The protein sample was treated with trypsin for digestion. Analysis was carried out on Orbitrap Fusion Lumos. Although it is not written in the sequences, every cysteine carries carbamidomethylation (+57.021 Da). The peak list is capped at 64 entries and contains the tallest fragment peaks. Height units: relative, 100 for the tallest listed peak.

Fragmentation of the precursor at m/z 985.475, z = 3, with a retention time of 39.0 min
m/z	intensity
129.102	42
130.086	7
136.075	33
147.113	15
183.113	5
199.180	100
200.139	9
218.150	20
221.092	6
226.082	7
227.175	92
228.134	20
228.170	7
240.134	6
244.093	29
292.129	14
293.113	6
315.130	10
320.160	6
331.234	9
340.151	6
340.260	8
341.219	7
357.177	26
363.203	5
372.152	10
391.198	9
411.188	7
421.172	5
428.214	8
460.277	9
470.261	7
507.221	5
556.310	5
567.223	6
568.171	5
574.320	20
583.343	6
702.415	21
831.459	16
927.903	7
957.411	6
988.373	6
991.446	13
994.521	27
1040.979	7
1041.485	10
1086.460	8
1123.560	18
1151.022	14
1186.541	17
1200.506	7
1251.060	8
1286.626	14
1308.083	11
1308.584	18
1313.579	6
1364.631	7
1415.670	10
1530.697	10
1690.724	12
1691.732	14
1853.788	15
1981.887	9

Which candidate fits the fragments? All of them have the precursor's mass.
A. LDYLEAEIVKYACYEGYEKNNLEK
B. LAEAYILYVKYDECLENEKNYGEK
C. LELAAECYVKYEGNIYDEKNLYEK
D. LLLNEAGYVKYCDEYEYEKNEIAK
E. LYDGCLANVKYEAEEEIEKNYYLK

Option: D; peptide: LLLNEAGYVKYCDEYEYEKNEIAK. Looking at matched b and y ions, we get 2 for A, 1 for B, 1 for C, 25 for D and 1 for E.

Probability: 0.99
Peak identities:
147.113	y1
218.150	y2
331.234	y3
460.277	y4
574.320	y5
702.415	y6
831.459	y7
994.521	y8
1123.560	y9
1286.626	y10
1415.670	y11
1530.697	y12
1690.724	y13
1853.788	y14
1981.887	y15
991.446	y15++
1040.979	y16++
1151.022	y18++
1186.541	y19++
1251.060	y20++
1308.083	y21++
1364.631	y22++
227.175	b2
340.260	b3
583.343	b5
129.102	y1-H2O
130.086	y1-NH3
200.139	y2-H2O
556.310	y5-H2O
199.180	a2
221.092	int. GY
226.082	int. NE-H2O
228.134	int. LN
228.170	int. VK
244.093	int. NE
292.129	int. AGY
293.113	int. EY
315.130	int. NEA
320.160	int. GYV
341.219	int. LLN
357.177	int. LNE
372.152	int. NEAG
391.198	int. AGYV
421.172	int. EAGY
428.214	int. LNEA
470.261	int. LLNE
567.223	int. KYCD
568.171	int. YCDE
136.075	immonium Y
1041.485	y16++ isotope
1308.584	y21++ isotope
1691.732	y13 isotope